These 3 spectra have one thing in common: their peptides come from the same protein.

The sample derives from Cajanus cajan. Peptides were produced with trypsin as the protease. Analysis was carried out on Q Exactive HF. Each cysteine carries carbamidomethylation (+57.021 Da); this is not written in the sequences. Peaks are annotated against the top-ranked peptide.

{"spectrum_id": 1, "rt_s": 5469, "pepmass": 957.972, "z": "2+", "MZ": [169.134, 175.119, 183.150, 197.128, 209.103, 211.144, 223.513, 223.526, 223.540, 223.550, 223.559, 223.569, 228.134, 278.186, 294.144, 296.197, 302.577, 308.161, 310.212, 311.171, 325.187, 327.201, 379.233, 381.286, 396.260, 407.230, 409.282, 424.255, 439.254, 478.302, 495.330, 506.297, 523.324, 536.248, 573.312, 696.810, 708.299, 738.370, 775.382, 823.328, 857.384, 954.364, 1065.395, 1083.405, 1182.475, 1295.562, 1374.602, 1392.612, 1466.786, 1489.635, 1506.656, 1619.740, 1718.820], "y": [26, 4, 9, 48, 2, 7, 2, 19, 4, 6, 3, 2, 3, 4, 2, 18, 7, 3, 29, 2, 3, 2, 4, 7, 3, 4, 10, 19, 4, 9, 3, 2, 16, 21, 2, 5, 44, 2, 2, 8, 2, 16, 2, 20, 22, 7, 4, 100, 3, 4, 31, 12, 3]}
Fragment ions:
a2 169.134
y1 175.119
internal PI-CO 183.150
b2 197.128
internal PI 211.144
internal LN 228.134
b3-H2O 278.186
b3 296.197
internal PVL 310.212
internal LNP 325.187
internal VLN 327.201
a4 381.286
b4 409.282
internal PVLN 424.255
internal PIVE 439.254
a5 495.330
b5-NH3 506.297
b5 523.324
y4 536.248
y12 2+ 696.810
y6 708.299
y7 823.328
y8 954.364
y9-H2O 1065.395
y9 1083.405
y10 1182.475
y11 1295.562
y12-H2O 1374.602
y12 1392.612
y13-NH3 1489.635
y13 1506.656
y14 1619.740
y15 1718.820
Proposed peptide: VPVLNPIVEMDGDEMTR
Posterior probability: 99%

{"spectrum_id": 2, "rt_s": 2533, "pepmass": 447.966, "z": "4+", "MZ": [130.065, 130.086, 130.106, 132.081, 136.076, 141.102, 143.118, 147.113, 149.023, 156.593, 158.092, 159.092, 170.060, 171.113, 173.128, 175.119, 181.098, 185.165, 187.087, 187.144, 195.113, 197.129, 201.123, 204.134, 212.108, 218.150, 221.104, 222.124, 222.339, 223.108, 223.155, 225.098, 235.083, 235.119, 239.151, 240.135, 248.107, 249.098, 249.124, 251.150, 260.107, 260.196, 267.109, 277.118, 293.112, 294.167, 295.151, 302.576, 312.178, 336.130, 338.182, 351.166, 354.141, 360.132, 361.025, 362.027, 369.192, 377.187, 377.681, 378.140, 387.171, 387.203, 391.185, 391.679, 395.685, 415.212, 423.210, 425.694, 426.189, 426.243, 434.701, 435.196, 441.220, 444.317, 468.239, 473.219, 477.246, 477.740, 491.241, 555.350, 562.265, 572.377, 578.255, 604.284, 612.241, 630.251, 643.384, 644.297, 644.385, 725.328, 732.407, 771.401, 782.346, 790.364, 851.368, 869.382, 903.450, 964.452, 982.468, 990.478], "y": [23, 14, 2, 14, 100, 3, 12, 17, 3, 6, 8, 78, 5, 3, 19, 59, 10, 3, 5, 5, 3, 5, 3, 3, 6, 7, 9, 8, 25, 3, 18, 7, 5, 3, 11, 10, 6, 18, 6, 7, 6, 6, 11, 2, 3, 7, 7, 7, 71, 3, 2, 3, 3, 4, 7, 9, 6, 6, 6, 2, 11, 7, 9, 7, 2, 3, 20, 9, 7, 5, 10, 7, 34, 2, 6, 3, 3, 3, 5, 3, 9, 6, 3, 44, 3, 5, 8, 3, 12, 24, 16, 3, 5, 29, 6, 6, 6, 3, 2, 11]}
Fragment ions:
immonium Y 136.076
y2 2+ 156.593
y1-NH3 158.092
immonium W 159.092
internal SI-CO 173.128
y1 175.119
internal SI 201.123
y3-H2O 2+ 212.108
internal HS 225.098
b2-H2O 239.151
b2-NH3 240.135
internal EH-H2O 249.098
internal FE-CO 249.124
internal EH 267.109
internal FE 277.118
internal YE 293.112
y2-H2O 294.167
y2-NH3 295.151
y2 312.178
internal EHS-H2O 336.130
internal HSI 338.182
internal EHS 354.141
y5-NH3 2+ 387.171
b3-NH3 387.203
b6-H2O 2+ 391.185
b6-NH3 2+ 391.679
y5 2+ 395.685
y3-H2O 423.210
b7-H2O 2+ 434.701
b7-NH3 2+ 435.196
y3 441.220
b8-H2O 2+ 491.241
y4 604.284
b6-NH3 782.346
y5 790.364
b7-NH3 869.382
y6 903.450
b8-NH3 982.468
y7 990.478
Proposed peptide: QKFEEHSIWYEHR
Posterior probability: 99%

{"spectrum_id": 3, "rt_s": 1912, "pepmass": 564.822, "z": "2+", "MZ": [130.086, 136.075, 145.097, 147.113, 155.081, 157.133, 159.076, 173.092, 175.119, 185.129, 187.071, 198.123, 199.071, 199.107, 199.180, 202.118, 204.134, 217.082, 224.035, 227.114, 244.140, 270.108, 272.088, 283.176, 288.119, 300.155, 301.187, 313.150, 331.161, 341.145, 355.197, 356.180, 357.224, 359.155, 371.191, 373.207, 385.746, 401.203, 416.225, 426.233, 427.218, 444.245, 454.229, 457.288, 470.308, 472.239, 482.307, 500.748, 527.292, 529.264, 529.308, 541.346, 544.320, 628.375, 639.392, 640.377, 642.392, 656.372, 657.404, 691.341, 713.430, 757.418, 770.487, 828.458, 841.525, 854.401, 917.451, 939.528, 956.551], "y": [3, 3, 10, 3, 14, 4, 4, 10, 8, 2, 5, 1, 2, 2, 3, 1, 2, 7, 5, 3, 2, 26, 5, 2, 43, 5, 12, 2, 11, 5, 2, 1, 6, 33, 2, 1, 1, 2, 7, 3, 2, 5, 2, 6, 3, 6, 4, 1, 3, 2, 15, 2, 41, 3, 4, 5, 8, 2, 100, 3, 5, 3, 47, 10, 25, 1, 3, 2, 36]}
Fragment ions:
y1-NH3 130.086
a2 145.097
y1 147.113
b2-H2O 155.081
internal AI-CO 157.133
internal DA-CO 159.076
b2 173.092
internal AI 185.129
internal DA 187.071
internal TD-H2O 199.071
y2 204.134
internal TD 217.082
internal SR 244.140
b3-H2O 270.108
y3-H2O 283.176
b3 288.119
internal DAI 300.155
y3 301.187
a4 331.161
b4-H2O 341.145
internal ISR 357.224
b4 359.155
y7 2+ 385.746
internal TDAI 401.203
a5 444.245
b5-H2O 454.229
y4 457.288
internal IISR 470.308
b5 472.239
y5-NH3 527.292
y10 2+ 529.308
y5 544.320
y6-H2O 639.392
y6-NH3 640.377
y6 657.404
y7 770.487
b8 828.458
y8 841.525
y9-NH3 939.528
y9 956.551
Proposed peptide: ATDAIISRPGK
Posterior probability: 99%

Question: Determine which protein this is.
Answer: Isocitrate dehydrogenase [NADP] (KK1_001019, A0A151SJ56).

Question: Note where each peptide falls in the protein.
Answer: VPVLNPIVEMDGDEMTR (51-67), ATDAIISRPGK (188-198), QKFEEHSIWYEHR (283-295).

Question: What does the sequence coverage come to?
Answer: The coverage comes to 41 of 429 residues, or 10%.